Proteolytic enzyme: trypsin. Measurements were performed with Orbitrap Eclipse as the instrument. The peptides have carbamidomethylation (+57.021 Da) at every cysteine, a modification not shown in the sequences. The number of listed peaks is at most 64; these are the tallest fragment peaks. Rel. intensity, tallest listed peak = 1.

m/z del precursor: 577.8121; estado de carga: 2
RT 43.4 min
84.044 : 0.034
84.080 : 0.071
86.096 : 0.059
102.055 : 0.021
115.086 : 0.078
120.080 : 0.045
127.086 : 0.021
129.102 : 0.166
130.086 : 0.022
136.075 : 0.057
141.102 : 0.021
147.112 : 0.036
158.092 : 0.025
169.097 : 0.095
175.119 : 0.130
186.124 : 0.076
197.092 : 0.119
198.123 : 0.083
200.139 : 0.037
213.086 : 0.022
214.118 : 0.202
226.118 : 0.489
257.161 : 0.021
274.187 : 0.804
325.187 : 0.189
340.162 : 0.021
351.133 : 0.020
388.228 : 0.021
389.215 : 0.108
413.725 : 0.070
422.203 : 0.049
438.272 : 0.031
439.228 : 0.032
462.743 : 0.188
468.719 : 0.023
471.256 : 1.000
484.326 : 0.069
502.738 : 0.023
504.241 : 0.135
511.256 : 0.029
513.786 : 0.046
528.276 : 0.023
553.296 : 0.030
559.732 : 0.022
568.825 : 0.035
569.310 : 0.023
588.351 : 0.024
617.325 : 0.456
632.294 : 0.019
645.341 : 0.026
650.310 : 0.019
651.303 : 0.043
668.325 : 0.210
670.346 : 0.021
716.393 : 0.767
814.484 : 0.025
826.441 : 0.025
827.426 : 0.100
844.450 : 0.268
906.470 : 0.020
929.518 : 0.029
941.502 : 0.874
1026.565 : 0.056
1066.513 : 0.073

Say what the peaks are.
175.119 y1 +R
274.187 y2 +V
389.215 y3 +D
504.241 y4 +D
617.325 y5 +I
716.393 y6 +V
844.450 y7 +Q
941.502 y8 +P
471.256 y8(2+)
528.276 y9(2+) +N
214.118 b2 +VN
439.228 b4 +PQ
158.092 y1-NH3
257.161 y2-NH3
826.441 y7-H2O
827.426 y7-NH3
413.725 y7-H2O(2+)
462.743 y8-NH3(2+)
197.092 b2-NH3
422.203 b4-NH3
186.124 a2
198.123 int. PQ-CO
226.118 int. PQ
325.187 int. PQV
340.162 int. NPQ
438.272 int. PQVI
553.296 int. PQVID
668.325 int. PQVIDD
84.044 imm(Q-NH3)
86.096 imm(L/I)

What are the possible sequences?
VNPQVIDDVR, almost certain

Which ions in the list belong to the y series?
y1, y2, y3, y4, y5, y6, y7, y8 and y9.

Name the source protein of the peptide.
glycine--tRNA ligase (KIW84_046336, A0A9D5AVE3, Pisum sativum), residues 903 to 912.